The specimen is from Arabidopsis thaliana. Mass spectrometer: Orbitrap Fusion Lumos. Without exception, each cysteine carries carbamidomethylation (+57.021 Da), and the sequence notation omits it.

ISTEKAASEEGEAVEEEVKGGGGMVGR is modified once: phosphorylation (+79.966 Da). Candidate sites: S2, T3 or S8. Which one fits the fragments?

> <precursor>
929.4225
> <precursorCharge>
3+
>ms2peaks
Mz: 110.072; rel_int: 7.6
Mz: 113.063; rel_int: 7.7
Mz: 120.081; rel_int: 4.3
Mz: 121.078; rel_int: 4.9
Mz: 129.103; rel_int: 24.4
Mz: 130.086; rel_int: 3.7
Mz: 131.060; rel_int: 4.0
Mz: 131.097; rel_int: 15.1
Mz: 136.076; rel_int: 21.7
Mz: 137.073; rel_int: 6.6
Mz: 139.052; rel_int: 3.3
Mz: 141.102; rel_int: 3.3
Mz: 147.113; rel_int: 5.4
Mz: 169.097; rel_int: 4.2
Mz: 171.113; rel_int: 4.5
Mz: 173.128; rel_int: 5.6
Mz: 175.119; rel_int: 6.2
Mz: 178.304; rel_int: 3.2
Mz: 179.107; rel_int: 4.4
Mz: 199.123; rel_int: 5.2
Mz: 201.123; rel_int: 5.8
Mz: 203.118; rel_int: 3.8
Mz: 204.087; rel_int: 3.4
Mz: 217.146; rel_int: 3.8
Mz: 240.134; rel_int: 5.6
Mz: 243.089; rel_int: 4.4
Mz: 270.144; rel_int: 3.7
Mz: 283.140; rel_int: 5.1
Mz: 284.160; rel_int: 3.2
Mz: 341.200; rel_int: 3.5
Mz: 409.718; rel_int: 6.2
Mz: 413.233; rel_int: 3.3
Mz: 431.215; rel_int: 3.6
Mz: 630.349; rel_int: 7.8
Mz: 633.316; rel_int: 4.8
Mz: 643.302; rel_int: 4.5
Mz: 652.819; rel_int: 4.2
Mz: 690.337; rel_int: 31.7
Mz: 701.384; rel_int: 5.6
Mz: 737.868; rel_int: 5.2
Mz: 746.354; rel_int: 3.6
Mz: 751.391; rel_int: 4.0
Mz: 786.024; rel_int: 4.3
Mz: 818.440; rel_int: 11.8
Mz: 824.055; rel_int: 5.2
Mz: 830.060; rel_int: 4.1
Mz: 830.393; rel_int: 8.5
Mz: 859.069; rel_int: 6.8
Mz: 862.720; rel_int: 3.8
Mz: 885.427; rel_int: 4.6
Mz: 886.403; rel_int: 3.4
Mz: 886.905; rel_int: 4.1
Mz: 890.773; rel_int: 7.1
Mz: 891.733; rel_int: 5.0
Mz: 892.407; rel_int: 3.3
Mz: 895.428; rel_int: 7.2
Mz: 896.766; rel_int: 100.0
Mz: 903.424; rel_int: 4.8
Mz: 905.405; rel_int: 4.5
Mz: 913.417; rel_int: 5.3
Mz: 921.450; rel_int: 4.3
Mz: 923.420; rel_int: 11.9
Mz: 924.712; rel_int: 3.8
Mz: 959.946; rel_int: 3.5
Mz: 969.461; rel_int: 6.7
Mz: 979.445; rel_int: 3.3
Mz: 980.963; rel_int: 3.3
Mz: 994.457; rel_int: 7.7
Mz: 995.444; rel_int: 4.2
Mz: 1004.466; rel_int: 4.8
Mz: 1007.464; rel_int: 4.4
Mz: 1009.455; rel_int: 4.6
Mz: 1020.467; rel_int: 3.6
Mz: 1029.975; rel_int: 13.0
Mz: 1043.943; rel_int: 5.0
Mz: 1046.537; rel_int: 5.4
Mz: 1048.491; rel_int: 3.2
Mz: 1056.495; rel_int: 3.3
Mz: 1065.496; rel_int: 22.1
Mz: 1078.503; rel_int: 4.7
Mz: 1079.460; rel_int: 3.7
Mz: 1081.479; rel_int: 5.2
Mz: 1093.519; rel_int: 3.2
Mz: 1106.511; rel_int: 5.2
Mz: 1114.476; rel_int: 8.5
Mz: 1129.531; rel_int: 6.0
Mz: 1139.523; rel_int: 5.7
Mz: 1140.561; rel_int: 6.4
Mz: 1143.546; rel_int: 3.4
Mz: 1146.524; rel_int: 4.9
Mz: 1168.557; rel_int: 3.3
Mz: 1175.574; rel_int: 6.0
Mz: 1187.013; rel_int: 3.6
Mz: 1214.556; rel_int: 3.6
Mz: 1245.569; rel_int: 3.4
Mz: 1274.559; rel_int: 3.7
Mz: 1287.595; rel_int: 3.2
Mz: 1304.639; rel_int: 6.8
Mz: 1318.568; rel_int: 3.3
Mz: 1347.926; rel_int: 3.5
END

Localization to S8 is in line with b6 at 630.349, b7 at 701.384 and y22++ at 1114.476; localization to T3 is not. b2 at 201.123, b6 at 630.349 and y22++ at 1114.476: consistent with S8, not with S2. The modification resides on S8; written in full, ISTEKAAS[Phospho]EEGEAVEEEVKGGGGMVGR.

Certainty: 99%
Fragment annotation: 171.11 -> internal AV, 173.13 -> a2, 175.12 -> y1, 201.12 -> b2, 284.16 -> b3-H2O, 409.72 -> y9++, 431.22 -> b4, 630.35 -> b6, 633.32 -> y7, 643.30 -> b13-H3PO4++, 652.82 -> y13++, 690.34 -> y8, 701.38 -> b7, 737.87 -> y15++, 818.44 -> y9, 862.72 -> y25+++, 886.40 -> b17-H3PO4++, 886.91 -> y18-NH3++, 891.73 -> y26+++, 895.43 -> y18++, 896.77 -> precursor-H3PO4+++, 923.42 -> precursor-H2O+++, 959.95 -> y19++, 994.46 -> y20-H3PO4++, 1029.98 -> y21-H3PO4++, 1046.54 -> y11, 1065.50 -> y22-H3PO4++, 1114.48 -> y22++, 1129.53 -> y23-H3PO4++, 1175.57 -> y12, 1214.56 -> b12-H3PO4, 1287.60 -> y13-NH3, 1304.64 -> y13